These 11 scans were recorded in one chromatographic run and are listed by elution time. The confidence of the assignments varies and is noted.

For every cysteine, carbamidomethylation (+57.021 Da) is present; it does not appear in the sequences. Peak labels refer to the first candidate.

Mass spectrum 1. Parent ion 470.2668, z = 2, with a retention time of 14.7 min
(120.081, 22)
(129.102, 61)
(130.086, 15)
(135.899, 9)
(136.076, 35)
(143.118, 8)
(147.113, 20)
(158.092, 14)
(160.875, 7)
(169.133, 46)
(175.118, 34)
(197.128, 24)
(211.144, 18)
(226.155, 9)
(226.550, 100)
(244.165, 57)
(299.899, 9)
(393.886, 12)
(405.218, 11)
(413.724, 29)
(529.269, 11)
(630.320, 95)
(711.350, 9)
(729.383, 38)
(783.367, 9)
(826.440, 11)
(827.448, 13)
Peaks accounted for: 147.113 [y1], 244.165 [y2], 529.269 [y5], 630.320 [y6], 729.383 [y7], 826.440 [y8], 413.724 [y8 2+], 211.144 [b2], 129.102 [y1-H2O], 130.086 [y1-NH3], 226.155 [y2-H2O], 169.133 [int PV-CO], 197.128 [int PV]
Peptide call: IPVTGNNPK, 0.95
PTMs: none | Chemical formula: C41H70N12O13 | Calculated mass: 938.5185 Da | Mass error: +0.5 ppm | Measured neutral mass: 938.519 Da | Stretches of unproven order: G5-N7

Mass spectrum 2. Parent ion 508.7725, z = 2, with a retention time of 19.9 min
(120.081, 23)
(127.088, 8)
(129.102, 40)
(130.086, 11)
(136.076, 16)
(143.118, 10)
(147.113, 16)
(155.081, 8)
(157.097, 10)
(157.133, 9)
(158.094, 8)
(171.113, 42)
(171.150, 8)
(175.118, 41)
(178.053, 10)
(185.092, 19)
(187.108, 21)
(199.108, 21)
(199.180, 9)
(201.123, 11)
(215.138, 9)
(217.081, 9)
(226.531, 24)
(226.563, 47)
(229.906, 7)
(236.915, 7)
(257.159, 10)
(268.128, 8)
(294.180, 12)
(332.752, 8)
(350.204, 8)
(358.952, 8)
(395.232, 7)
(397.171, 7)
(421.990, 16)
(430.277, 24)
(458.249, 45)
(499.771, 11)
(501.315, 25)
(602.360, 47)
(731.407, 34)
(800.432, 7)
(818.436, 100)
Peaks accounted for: 175.118 [y1], 430.277 [y4], 501.315 [y5], 602.360 [y6], 731.407 [y7], 818.436 [y8], 458.249 [y9 2+], 199.108 [b2], 158.094 [y1-NH3], 800.432 [y8-H2O], 268.128 [b3-H2O], 397.171 [b4-H2O], 171.113 [a2], 499.771 [precursor-H2O 2+], 157.097 [int PS-CO], 185.092 [int PS], 217.081 [int SE]
Peptide call: TPSETAALAR, 0.99
PTMs: none | Chemical formula: C42H73N13O16 | Calculated mass: 1015.5298 Da | Mass error: +0.6 ppm | Measured neutral mass: 1015.530 Da | Stretches of unproven order: A7-A9

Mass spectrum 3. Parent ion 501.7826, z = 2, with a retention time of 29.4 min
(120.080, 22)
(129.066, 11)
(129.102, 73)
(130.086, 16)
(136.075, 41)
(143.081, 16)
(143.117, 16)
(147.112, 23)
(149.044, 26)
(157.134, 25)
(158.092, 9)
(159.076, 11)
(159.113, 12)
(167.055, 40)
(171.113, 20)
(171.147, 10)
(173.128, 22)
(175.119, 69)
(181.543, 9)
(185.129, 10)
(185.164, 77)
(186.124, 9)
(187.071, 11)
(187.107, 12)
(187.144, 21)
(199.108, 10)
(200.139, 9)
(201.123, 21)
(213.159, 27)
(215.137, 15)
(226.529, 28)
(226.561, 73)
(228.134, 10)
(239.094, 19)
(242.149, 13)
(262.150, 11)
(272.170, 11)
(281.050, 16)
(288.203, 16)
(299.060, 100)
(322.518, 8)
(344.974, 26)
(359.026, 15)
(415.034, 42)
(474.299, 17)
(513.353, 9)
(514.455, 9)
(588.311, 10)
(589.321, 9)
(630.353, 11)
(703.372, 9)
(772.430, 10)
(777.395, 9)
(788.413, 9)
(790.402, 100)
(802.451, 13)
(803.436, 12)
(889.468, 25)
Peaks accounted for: 175.119 [y1], 262.150 [y2], 474.299 [y4], 589.321 [y5], 703.372 [y6], 790.402 [y7], 889.468 [y8], 213.159 [b2], 158.092 [y1-NH3], 185.164 [a2]
Peptide call: LVSNDLVSR, 0.95
PTMs: none | Chemical formula: C42H75N13O15 | Calculated mass: 1001.5506 Da | Mass error: +0.1 ppm | Measured neutral mass: 1001.551 Da | Stretches of unproven order: L6-V7

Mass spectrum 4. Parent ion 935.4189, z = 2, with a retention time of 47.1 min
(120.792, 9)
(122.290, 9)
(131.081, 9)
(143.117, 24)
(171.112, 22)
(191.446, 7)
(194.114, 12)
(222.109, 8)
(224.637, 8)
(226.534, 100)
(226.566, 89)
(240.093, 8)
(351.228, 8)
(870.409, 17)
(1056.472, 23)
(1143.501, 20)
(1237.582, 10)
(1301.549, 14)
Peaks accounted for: nothing assigned
Peptide call: no reliable match
Measured neutral mass: 1868.823 Da

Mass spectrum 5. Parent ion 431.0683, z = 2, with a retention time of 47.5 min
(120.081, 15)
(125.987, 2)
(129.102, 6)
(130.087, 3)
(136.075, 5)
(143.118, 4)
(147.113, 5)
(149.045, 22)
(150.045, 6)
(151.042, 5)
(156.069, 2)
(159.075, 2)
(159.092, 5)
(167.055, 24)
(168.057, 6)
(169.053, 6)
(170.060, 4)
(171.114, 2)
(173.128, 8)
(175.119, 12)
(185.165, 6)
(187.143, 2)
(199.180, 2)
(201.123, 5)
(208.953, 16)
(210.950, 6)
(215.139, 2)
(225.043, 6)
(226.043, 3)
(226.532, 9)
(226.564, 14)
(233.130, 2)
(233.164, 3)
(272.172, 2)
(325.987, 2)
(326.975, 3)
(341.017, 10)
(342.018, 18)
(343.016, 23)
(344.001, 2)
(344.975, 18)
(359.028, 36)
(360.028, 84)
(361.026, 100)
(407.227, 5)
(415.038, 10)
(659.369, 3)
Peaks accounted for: nothing assigned
Peptide call: unidentified
Measured neutral mass: 860.122 Da

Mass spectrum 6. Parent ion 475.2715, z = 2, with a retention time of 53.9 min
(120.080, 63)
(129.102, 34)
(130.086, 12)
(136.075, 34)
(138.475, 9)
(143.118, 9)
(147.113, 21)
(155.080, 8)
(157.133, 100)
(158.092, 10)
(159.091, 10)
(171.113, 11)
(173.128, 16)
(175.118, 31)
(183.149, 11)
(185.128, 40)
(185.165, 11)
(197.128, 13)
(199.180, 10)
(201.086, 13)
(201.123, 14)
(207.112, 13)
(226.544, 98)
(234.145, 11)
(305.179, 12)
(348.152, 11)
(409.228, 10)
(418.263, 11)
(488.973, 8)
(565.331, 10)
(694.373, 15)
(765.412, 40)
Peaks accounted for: 147.113 [y1], 234.145 [y2], 305.179 [y3], 418.263 [y4], 565.331 [y5], 694.373 [y6], 765.412 [y7], 185.128 [b2], 129.102 [y1-H2O], 130.086 [y1-NH3], 201.123 [y4-NH3 2+], 157.133 [a2], 201.086 [int AE], 348.152 [int AEF], 120.080 [immonium F]
Peptide call: ALAEFLASK, 0.99
PTMs: none | Chemical formula: C44H72N10O13 | Calculated mass: 948.5280 Da | Mass error: +0.4 ppm | Measured neutral mass: 948.528 Da | Stretches of unproven order: A1-L2

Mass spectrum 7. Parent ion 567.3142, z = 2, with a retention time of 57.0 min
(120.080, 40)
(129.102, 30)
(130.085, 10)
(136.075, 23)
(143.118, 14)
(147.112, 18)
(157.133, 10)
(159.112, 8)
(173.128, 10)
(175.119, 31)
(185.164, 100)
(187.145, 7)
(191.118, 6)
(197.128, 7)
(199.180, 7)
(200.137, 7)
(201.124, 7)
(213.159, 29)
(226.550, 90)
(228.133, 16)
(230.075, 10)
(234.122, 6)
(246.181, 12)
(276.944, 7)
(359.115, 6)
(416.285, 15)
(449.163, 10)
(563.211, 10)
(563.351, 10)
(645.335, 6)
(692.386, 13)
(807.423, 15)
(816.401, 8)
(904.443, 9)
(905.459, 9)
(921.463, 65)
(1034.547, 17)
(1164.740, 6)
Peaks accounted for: 147.112 [y1], 246.181 [y2], 416.285 [y4], 563.351 [y5], 692.386 [y6], 807.423 [y7], 921.463 [y8], 1034.547 [y9], 213.159 [b2], 129.102 [y1-H2O], 130.085 [y1-NH3], 904.443 [y8-NH3], 185.164 [a2], 200.137 [int LN-CO], 228.133 [int LN], 230.075 [int ND], 359.115 [int NDE], 449.163 [int DEFG], 120.080 [immonium F]
Peptide call: VLNDEFGIVK, 0.99
PTMs: none | Chemical formula: C52H84N12O16 | Calculated mass: 1132.6128 Da | Mass error: +0.9 ppm | Measured neutral mass: 1132.614 Da | Stretches of unproven order: G7-I8

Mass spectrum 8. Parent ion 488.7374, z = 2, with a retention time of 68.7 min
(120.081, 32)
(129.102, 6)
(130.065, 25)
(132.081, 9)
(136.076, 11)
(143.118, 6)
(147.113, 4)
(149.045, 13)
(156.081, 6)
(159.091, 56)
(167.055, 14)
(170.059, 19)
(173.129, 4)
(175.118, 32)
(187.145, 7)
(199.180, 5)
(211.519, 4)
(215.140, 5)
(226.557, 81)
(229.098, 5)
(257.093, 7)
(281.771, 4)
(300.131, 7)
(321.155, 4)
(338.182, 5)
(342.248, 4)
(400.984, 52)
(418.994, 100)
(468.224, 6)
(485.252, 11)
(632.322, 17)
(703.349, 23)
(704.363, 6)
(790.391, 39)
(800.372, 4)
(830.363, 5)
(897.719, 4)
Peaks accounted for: nothing assigned
Peptide call: unknown
Measured neutral mass: 975.460 Da

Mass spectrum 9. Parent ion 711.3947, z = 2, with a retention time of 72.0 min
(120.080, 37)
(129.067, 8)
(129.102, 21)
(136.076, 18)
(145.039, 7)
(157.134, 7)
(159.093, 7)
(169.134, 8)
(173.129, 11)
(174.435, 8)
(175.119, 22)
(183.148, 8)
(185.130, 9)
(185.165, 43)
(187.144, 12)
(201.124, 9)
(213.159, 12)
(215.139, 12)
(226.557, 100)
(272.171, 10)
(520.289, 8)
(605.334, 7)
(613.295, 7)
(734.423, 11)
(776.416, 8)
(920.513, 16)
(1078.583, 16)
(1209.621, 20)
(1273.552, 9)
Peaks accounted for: 175.119 [y1], 520.289 [y4], 734.423 [y6], 920.513 [y8], 1078.583 [y10], 1209.621 [y11], 213.159 [b2], 185.165 [a2], 120.080 [immonium F]
Peptide call: IVMGTSVLTPTFR, 0.99
PTMs: none | Chemical formula: C64H108N16O18S | Calculated mass: 1420.7748 Da | Mass error: +0.0 ppm | Measured neutral mass: 1420.775 Da | Stretches of unproven order: I1-V2, G4-T5, S6-V7, L8-T9, P10-F12

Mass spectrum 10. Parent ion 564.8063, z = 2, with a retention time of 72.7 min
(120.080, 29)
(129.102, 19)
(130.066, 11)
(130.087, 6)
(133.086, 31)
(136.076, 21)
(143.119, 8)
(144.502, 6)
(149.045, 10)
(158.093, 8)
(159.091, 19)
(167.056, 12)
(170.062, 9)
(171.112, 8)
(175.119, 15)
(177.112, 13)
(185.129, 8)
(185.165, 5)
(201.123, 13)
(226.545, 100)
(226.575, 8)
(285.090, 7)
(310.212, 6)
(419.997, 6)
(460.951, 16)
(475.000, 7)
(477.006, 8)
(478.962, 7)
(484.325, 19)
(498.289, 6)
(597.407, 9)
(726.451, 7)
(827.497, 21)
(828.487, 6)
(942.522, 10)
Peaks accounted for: 175.119 [y1], 484.325 [y4], 597.407 [y5], 726.451 [y6], 827.497 [y7], 942.522 [y8], 158.093 [y1-NH3], 310.212 [int IPV], 159.091 [immonium W]
Peptide call: WDTEIPVLR, 0.99
PTMs: none | Chemical formula: C52H81N13O15 | Calculated mass: 1127.5975 Da | Mass error: +0.5 ppm | Measured neutral mass: 1127.598 Da | Stretches of unproven order: P6-L8

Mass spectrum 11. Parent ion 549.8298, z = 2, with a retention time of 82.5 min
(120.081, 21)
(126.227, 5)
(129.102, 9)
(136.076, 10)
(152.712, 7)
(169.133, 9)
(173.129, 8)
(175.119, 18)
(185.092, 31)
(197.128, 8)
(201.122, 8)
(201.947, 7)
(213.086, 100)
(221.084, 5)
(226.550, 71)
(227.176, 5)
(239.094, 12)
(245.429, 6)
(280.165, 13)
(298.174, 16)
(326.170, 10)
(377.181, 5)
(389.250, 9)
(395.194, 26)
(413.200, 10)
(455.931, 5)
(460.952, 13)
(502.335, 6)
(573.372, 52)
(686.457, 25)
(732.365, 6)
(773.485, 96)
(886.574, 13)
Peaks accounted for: 175.119 [y1], 773.485 [y7], 886.574 [y8], 213.086 [b2], 326.170 [b3], 185.092 [a2], 298.174 [a3], 173.129 [int LS-CO], 201.122 [int LS], 227.176 [int LL]
Peptide call: DPLLLLSATR, 0.30
Measured neutral mass: 1097.645 Da

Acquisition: Recorded for this sample: material: tomb wall material. The peptides result from digestion with trypsin. Fragmentation by HCD; spectra measured on Orbitrap Exploris 480.